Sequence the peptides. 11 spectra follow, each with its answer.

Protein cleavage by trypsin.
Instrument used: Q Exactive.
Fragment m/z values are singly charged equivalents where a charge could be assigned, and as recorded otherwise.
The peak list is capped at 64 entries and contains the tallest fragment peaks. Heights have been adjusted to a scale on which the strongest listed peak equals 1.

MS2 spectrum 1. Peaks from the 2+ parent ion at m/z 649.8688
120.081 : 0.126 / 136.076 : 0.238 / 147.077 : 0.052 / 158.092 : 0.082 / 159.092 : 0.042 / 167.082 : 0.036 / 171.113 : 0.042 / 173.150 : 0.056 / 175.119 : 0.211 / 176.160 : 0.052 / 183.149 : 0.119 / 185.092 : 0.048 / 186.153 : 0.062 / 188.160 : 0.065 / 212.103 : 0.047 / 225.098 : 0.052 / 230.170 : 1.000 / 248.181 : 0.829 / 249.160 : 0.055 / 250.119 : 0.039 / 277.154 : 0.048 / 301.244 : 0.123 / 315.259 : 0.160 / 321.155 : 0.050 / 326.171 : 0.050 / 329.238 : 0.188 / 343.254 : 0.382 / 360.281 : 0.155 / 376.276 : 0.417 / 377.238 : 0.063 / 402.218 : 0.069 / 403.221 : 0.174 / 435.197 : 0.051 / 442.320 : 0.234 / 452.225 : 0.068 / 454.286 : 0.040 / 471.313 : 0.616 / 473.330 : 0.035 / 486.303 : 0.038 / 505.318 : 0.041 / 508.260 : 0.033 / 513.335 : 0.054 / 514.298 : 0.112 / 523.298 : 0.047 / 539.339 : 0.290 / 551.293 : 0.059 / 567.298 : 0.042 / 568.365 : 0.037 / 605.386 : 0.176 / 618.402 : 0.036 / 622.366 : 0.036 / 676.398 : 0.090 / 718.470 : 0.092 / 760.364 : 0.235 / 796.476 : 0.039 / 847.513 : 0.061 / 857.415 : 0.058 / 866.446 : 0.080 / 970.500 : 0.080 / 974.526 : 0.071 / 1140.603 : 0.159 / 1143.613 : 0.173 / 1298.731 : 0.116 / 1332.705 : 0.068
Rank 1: [TMT6plex]-VIYLENYR
Probability: 0.98
Alternative assignments: none
Molecular formula: C58[13C]4H96N13[15N]O16 | Explained intensity: 33% | Cleavages seen: 6 of 7
What each peak is:
mz,ion
230.17,intact tag
136.08,imm Y
442.32,b(2)+
175.12,y(1)+
329.24,b(1)+
605.39,b(3)+
301.24,a(1)+
1298.73,p+
718.47,b(4)+
158.09,y(1)-NH3+
970.50,y(7)+
452.23,y(3)+
847.51,b(5)+
857.42,y(6)+
435.20,y(3)-NH3+
321.16,y(2)-NH3+

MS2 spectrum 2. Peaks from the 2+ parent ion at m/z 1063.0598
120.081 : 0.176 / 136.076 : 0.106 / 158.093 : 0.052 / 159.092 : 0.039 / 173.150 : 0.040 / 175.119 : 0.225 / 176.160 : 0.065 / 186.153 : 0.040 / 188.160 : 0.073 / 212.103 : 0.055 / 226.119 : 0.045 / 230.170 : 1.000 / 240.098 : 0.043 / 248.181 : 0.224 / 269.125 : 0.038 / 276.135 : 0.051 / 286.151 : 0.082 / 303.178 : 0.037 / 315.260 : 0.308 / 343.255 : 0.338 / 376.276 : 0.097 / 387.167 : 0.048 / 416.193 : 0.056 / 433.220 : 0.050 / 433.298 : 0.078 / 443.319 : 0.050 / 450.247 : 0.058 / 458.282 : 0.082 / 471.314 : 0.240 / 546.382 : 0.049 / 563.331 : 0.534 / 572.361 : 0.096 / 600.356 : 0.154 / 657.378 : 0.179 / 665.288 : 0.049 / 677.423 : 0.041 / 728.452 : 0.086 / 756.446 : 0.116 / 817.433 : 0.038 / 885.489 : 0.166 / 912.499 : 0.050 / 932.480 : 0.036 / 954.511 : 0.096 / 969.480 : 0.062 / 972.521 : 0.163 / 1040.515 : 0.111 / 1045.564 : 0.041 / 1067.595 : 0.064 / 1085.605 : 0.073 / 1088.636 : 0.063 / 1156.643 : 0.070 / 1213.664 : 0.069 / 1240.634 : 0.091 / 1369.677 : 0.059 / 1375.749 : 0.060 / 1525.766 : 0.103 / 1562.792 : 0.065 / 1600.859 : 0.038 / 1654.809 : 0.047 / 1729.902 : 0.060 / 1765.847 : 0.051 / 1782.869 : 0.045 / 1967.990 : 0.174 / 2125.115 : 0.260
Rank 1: [TMT6plex]-IQEGVESLAGYADIFQR
Probability: 0.99
Alternative assignments: none
Molecular formula: C92[13C]4H150N23[15N]O30 | Explained intensity: 76% | Cleavages seen: 14 of 16
What each peak is:
mz,ion
230.17,intact tag
563.33,y(4)+
343.26,b(1)+
315.26,a(1)+
2125.12,p+
471.31,b(2)+
175.12,y(1)+
657.38,b(4)+
120.08,imm F
885.49,b(6)+
972.52,b(7)+
600.36,b(3)+
756.45,b(5)+
1040.52,y(9)+
136.08,imm Y
1525.77,y(14)+
572.36,a(3)+
954.51,b(7)-H2O+
1240.63,y(11)+
728.45,a(5)+
286.15,y(2)-NH3+
1085.61,b(8)+
1156.64,b(9)+
1213.66,b(10)+
1562.79,b(13)+
1067.60,b(8)-H2O+
969.48,y(8)+
1369.68,y(12)+
450.25,y(3)+
158.09,y(1)-NH3+
1765.85,y(16)-NH3+
276.14,internal FQ
433.22,y(3)-NH3+
443.32,a(2)+
1654.81,y(15)+
1782.87,y(16)+
303.18,y(2)+

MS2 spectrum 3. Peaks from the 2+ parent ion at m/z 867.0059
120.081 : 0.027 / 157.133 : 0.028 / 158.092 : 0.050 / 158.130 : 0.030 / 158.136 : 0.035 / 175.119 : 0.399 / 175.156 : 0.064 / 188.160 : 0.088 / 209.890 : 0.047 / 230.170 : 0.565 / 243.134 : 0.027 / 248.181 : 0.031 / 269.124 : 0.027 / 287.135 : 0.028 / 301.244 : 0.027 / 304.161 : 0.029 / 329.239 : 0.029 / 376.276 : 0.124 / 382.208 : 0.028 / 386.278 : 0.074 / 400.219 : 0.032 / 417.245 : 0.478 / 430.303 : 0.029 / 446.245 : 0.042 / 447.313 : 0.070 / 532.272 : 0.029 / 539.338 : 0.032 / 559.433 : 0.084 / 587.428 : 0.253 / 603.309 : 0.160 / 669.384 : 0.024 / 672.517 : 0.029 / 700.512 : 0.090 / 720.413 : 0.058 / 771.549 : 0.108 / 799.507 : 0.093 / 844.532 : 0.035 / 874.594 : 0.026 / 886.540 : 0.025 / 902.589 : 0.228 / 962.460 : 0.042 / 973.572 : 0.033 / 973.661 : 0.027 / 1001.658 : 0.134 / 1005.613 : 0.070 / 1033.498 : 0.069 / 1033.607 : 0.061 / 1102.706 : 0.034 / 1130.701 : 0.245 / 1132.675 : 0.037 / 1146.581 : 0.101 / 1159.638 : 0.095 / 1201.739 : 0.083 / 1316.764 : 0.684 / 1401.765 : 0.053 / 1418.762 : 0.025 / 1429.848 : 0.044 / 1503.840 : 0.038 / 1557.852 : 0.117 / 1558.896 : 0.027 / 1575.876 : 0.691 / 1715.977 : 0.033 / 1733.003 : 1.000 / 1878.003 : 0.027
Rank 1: [TMT6plex]-K[TMT6plex]LAMVEADLER
Probability: 0.99
Alternative assignments: none
Molecular formula: C70[13C]8H135N17[15N]2O22S | Explained intensity: 69% | Cleavages seen: 10 of 10
What each peak is:
mz,ion
1733.00,p+
1316.76,b(8)+
230.17,intact tag
417.25,y(3)+
175.12,y(1)+
587.43,b(1)+
1130.70,b(6)+
902.59,b(4)+
603.31,y(5)+
1001.66,b(5)+
771.55,b(3)+
1146.58,y(10)+
700.51,b(2)+
559.43,a(1)+
1201.74,b(7)+
1033.50,y(9)+
158.09,y(1)-NH3+
1429.85,b(9)+
962.46,y(8)+
1102.71,a(6)+
400.22,y(3)-NH3+
672.52,a(2)+
304.16,y(2)+
532.27,y(4)+
287.14,y(2)-NH3+
1558.90,b(10)+
243.13,internal LE
973.66,a(5)+
874.59,a(4)+

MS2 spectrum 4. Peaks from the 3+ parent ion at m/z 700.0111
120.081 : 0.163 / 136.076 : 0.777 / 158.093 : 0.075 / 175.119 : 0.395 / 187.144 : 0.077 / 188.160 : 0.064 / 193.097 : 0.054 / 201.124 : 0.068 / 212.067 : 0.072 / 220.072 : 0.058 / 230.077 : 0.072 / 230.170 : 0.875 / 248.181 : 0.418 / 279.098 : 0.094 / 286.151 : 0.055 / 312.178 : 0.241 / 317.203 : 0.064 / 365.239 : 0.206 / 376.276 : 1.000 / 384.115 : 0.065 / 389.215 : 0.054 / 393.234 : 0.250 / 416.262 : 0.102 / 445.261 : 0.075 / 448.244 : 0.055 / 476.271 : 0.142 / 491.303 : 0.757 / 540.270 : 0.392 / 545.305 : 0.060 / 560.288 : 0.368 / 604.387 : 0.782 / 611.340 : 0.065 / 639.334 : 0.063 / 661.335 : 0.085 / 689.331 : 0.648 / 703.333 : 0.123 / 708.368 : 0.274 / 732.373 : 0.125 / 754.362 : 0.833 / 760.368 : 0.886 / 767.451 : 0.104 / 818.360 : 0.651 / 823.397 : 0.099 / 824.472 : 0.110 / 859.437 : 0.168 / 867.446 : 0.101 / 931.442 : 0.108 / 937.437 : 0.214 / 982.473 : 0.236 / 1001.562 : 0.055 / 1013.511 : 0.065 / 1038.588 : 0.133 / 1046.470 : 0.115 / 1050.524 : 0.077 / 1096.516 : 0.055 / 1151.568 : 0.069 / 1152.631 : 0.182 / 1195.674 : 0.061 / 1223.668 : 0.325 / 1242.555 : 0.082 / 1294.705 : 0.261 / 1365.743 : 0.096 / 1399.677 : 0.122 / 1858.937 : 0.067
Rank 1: [TMT6plex]-YM[Oxidation]YDIDNNGYLDK[TMT6plex]
Probability: 0.99
Alternative assignments: none
Molecular formula: C88[13C]8H142N18[15N]2O30S | Explained intensity: 53% | Cleavages seen: 11 of 12
What each peak is:
mz,ion
376.28,y(1)+
230.17,intact tag
754.36,b(4)-CH4SO+
604.39,y(3)+
136.08,imm Y
491.30,y(2)+
818.36,b(4)+
540.27,b(2)+
393.23,b(1)+
982.47,b(6)-CH4SO+
365.24,a(1)+
476.27,b(2)-CH4SO+
703.33,b(3)+
1046.47,b(6)+
824.47,y(5)+
931.44,b(5)+
767.45,y(4)+
867.45,b(5)-CH4SO+
639.33,b(3)-CH4SO+
1096.52,b(7)-CH4SO+

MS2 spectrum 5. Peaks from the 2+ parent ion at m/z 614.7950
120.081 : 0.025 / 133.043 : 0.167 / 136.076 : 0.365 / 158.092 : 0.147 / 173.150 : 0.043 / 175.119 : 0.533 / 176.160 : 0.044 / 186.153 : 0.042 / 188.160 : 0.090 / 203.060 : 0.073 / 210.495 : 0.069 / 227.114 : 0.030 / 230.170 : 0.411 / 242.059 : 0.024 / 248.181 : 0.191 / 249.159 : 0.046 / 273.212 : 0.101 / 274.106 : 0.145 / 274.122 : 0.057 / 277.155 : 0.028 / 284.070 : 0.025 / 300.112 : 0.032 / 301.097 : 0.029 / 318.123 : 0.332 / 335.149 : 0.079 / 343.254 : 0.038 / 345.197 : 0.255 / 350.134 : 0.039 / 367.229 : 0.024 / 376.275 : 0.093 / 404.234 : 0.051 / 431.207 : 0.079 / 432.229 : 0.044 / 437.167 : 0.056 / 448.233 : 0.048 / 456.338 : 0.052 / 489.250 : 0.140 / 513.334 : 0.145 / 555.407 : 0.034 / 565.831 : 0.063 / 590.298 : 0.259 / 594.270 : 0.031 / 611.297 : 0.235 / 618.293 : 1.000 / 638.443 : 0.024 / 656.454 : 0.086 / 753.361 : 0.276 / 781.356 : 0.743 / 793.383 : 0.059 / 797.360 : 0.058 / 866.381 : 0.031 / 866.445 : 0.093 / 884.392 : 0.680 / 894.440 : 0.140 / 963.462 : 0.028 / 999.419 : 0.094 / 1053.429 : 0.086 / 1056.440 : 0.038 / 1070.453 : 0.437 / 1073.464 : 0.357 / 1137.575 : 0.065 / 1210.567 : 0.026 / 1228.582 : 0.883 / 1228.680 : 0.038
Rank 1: [TMT6plex]-DSGEYLC[Carbamidomethyl]R
Probability: 0.98
Alternative assignments: none
Molecular formula: C48[13C]4H82N13[15N]O18S | Explained intensity: 73% | Cleavages seen: 7 of 7
What each peak is:
mz,ion
618.29,b(4)+
1228.58,p+
781.36,b(5)+
884.39,y(7)+
175.12,y(1)+
230.17,intact tag
136.08,imm Y
318.12,y(2)-NH3+
753.36,a(5)+
590.30,a(4)+
345.20,b(1)+
611.30,y(4)+
133.04,imm C(cam)
158.09,y(1)-NH3+
489.25,b(3)+
894.44,b(6)+
866.45,a(6)+
335.15,y(2)+
431.21,y(3)-NH3+
797.36,y(6)+
274.12,internal LC[Carbamidomethyl]
437.17,internal SGEY
404.23,a(2)+
448.23,y(3)+
249.16,internal YL-CO
432.23,b(2)+
350.13,internal GEY
866.38,y(7)-H2O+
594.27,y(4)-NH3+
277.16,internal YL

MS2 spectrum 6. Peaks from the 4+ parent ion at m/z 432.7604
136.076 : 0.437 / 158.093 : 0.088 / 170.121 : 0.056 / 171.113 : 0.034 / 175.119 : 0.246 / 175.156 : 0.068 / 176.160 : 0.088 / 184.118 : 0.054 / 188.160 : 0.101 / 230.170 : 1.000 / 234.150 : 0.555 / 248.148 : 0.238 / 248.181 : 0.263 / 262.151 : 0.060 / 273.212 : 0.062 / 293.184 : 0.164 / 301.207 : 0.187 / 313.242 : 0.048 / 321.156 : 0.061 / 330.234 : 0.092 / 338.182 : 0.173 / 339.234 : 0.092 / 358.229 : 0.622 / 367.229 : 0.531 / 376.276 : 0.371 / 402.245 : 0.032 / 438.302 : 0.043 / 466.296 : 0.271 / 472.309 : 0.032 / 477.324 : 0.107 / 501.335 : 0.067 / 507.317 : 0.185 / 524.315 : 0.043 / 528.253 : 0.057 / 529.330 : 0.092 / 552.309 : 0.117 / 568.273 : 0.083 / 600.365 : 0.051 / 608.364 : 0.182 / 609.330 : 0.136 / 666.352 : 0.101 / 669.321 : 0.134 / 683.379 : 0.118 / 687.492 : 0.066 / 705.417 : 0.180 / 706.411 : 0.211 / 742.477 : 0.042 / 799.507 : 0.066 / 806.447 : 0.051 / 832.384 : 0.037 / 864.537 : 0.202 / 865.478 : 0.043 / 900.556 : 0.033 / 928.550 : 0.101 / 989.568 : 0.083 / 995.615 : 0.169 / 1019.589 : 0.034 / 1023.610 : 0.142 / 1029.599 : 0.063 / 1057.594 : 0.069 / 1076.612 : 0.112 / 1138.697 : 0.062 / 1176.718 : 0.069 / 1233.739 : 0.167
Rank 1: [TMT6plex]-AGHGGGK[TMT6plex]PTMK[TMT6plex]
Probability: 0.99
Alternative assignments: none
Molecular formula: C67[13C]12H133N18[15N]3O19S | Explained intensity: 44% | Cleavages seen: 10 of 10
What each peak is:
mz,ion
230.17,intact tag
358.23,b(2)+
376.28,y(1)+
248.15,b(3)++
301.21,b(1)+
507.32,y(2)+
608.36,y(3)+
705.42,y(4)+
995.62,a(7)+
1233.74,y(8)+
1023.61,b(7)+
609.33,b(5)+
552.31,b(4)+
666.35,b(6)+
529.33,internal GGGK[TMT6plex]
330.23,a(2)+
1176.72,y(7)+
273.21,a(1)+
524.32,a(4)+
472.31,internal GGK[TMT6plex]

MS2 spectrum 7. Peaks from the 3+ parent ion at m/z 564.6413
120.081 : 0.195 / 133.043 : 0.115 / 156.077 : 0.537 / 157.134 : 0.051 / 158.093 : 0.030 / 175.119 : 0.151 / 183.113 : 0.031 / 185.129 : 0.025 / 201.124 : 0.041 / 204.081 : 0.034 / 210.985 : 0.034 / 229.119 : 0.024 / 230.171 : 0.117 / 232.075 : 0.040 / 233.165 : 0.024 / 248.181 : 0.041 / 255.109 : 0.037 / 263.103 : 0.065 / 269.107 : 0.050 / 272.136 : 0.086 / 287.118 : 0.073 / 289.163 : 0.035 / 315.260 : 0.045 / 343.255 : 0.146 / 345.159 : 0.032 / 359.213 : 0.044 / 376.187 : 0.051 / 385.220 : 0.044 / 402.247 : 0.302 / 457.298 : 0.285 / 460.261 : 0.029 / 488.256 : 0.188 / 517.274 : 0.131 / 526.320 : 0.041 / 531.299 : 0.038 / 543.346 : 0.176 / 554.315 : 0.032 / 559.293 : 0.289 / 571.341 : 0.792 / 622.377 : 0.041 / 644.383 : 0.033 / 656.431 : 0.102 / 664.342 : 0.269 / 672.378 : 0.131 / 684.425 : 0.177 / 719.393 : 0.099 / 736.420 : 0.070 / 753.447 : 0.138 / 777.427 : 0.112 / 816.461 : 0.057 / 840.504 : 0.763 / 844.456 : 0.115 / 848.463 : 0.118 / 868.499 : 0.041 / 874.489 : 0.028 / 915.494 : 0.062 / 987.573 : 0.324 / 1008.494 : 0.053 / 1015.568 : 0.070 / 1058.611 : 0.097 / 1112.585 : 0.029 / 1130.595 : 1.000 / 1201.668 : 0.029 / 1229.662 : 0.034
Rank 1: [TMT6plex]-LNNLC[Carbamidomethyl]AIFDINR
Probability: 0.99
Alternative assignments: none
Molecular formula: C71[13C]4H123N20[15N]O21S | Explained intensity: 45% | Cleavages seen: 11 of 11
What each peak is:
mz,ion
571.34,b(3)+
402.25,y(3)+
457.30,b(2)+
664.34,y(5)+
120.08,imm F
684.43,b(4)+
543.35,a(3)+
175.12,y(1)+
343.26,b(1)+
517.27,y(4)+
848.46,y(7)+
230.17,intact tag
133.04,imm C(cam)
844.46,b(5)+
777.43,y(6)+
656.43,a(4)+
272.14,y(2)-NH3+
915.49,b(6)+
816.46,a(5)+
1008.49,y(8)+
376.19,internal IFD
315.26,a(1)+
385.22,y(3)-NH3+
289.16,y(2)+
345.16,internal LC[Carbamidomethyl]A
554.32,b(3)-NH3+
158.09,y(1)-NH3+

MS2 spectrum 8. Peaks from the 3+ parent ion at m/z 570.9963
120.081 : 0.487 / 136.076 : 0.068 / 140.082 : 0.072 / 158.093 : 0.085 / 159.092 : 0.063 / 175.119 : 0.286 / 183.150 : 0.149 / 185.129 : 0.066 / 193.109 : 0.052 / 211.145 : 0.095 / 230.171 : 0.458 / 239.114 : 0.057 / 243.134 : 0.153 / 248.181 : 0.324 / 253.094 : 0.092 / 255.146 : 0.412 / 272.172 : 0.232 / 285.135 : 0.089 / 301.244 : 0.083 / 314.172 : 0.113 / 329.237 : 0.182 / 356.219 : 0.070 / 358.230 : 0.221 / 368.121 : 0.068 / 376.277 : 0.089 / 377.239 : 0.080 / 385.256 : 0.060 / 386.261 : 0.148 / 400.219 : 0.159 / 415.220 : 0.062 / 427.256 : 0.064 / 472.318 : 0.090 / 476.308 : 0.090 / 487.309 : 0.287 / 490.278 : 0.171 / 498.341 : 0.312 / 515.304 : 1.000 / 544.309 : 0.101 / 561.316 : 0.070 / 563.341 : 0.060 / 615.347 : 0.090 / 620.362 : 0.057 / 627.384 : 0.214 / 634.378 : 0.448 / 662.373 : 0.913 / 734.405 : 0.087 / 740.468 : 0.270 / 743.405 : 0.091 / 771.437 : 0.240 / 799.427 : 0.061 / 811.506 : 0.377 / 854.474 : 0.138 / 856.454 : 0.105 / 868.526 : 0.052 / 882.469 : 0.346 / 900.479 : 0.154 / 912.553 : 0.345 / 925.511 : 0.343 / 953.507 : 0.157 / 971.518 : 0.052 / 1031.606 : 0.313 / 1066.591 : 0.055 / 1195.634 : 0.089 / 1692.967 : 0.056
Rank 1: [TMT6plex]-VGEFHTALELLPR
Probability: 0.99
Alternative assignments: none
Molecular formula: C76[13C]4H128N19[15N]O21 | Explained intensity: 77% | Cleavages seen: 12 of 12
What each peak is:
mz,ion
515.30,b(3)+
662.37,b(4)+
120.08,imm F
230.17,intact tag
634.38,a(4)+
255.15,y(2)-NH3+
811.51,y(7)+
882.47,b(6)-H2O+
912.55,y(8)+
1031.61,y(9)-H2O+
498.34,y(4)+
487.31,a(3)+
175.12,y(1)+
740.47,y(6)+
771.44,a(5)+
272.17,y(2)+
627.38,y(5)+
329.24,b(1)+
400.22,b(5)++
953.51,b(7)-H2O+
900.48,b(6)+
243.13,internal LE
183.15,internal LP-CO
386.26,b(2)+
314.17,internal ALE
211.15,internal LP
285.14,internal FH
1195.63,b(9)-H2O+
158.09,y(1)-NH3+
301.24,a(1)+
356.22,internal LEL
185.13,internal AL
427.26,internal ALEL
415.22,internal TALE
799.43,b(5)+
385.26,y(3)+
239.11,internal HT
1066.59,b(8)-H2O+
971.52,b(7)+

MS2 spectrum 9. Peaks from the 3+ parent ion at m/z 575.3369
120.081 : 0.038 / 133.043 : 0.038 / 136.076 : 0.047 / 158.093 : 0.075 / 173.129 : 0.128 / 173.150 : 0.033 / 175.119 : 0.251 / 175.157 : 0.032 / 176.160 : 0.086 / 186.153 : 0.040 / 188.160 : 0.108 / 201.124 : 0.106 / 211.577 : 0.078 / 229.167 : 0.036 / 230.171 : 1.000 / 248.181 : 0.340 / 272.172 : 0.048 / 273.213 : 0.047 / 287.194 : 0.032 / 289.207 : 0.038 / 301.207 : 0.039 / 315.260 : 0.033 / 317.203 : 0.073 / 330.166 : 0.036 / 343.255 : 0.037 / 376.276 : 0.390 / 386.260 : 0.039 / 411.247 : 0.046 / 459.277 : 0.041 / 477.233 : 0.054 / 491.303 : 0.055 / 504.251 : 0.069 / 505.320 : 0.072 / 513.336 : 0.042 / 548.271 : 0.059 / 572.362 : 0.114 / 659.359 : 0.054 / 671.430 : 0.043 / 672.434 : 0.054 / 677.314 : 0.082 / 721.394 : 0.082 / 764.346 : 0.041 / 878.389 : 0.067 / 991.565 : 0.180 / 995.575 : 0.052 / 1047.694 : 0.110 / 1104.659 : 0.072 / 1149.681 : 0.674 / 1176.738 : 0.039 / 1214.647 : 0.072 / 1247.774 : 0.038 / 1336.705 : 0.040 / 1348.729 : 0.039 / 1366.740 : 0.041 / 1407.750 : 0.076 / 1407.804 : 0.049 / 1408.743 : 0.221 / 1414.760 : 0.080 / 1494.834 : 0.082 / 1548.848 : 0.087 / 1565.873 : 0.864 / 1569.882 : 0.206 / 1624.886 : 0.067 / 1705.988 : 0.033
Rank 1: [TMT6plex]-SC[Carbamidomethyl]AESNLK[TMT6plex]K[TMT6plex]
Probability: 0.90
Alternative assignments: none
Molecular formula: C65[13C]12H133N16[15N]3O22S | Explained intensity: 29% | Cleavages seen: 7 of 8
What each peak is:
mz,ion
230.17,intact tag
376.28,y(1)+
1047.69,y(5)+
677.31,b(4)+
317.20,b(1)+
878.39,b(6)+
548.27,b(3)+
477.23,b(2)+
1407.80,y(8)+
764.35,b(5)+
1348.73,b(8)+
1176.74,y(6)+
1247.77,y(7)+
133.04,imm C(cam)
289.21,a(1)+

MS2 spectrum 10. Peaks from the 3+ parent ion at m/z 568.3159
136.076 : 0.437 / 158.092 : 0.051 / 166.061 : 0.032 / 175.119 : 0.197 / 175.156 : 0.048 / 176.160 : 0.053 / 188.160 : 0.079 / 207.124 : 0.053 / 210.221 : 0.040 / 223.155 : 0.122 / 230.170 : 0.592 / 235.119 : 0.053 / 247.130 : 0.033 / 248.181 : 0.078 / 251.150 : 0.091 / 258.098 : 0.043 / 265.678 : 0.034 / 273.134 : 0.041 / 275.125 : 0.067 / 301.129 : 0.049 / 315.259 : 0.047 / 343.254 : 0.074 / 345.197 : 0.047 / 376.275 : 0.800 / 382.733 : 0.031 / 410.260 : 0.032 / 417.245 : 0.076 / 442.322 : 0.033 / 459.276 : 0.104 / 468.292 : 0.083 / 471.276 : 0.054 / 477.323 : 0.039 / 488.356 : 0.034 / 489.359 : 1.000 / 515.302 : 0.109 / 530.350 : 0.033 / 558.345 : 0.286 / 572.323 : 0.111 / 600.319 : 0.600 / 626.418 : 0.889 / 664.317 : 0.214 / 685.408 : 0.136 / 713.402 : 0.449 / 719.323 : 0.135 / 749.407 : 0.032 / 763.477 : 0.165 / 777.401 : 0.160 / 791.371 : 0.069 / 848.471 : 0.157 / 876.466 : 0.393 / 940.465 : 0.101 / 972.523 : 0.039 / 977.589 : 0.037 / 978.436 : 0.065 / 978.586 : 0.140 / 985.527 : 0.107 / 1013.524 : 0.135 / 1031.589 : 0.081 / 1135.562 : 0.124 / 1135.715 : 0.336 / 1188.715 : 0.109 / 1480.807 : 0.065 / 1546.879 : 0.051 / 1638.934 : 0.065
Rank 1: [TMT6plex]-M[Oxidation]GTEIYHHLK[TMT6plex]
Probability: 0.99
Alternative assignments: none
Molecular formula: C71[13C]8H125N17[15N]2O20S | Explained intensity: 60% | Cleavages seen: 6 of 9
What each peak is:
mz,ion
489.36,y(2)+
626.42,y(3)+
376.28,y(1)+
600.32,b(4)-CH4SO+
230.17,intact tag
713.40,b(5)-CH4SO+
136.08,imm Y
876.47,b(6)-CH4SO+
664.32,b(4)+
763.48,y(4)+
777.40,b(5)+
1013.52,b(7)-CH4SO+
940.47,b(6)+
471.28,b(3)-CH4SO+
749.41,a(5)+

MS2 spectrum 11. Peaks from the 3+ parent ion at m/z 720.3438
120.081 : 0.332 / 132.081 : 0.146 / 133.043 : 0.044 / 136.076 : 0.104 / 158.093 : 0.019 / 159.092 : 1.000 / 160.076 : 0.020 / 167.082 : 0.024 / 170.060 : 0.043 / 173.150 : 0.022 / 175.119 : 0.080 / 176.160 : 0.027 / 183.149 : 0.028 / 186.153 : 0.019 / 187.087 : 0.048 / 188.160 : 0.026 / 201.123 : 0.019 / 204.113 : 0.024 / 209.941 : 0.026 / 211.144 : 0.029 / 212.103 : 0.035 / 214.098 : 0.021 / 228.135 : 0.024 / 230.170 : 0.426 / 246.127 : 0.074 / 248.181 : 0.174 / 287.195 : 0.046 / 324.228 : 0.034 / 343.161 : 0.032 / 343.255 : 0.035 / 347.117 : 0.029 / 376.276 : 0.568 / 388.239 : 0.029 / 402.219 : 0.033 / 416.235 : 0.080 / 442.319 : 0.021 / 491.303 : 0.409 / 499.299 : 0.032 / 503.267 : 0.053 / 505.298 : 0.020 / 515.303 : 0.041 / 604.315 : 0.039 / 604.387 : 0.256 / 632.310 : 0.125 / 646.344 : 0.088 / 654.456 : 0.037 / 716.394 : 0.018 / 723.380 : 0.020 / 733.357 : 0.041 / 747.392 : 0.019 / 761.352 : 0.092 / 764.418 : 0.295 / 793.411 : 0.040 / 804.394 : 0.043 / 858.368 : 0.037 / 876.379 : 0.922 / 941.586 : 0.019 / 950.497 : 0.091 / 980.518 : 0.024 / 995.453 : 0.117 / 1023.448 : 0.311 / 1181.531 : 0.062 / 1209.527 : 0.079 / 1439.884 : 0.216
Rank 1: [TMT6plex]-GESEEDFWWC[Carbamidomethyl]IDK[TMT6plex]
Probability: 0.99
Alternative assignments: none
Molecular formula: C92[13C]8H141N19[15N]2O30S | Explained intensity: 76% | Cleavages seen: 12 of 12
What each peak is:
mz,ion
159.09,imm W
876.38,b(6)+
376.28,y(1)+
230.17,intact tag
491.30,y(2)+
120.08,imm F
1023.45,b(7)+
764.42,y(4)+
604.39,y(3)+
632.31,b(4)+
995.45,a(7)+
761.35,b(5)+
950.50,y(5)+
416.24,b(2)+
1209.53,b(8)+
1181.53,a(8)+
503.27,b(3)+
287.20,b(1)+
133.04,imm C(cam)
733.36,a(5)+
604.32,a(4)+
858.37,b(6)-H2O+
388.24,a(2)+
347.12,internal WC[Carbamidomethyl]
747.39,y(4)-NH3+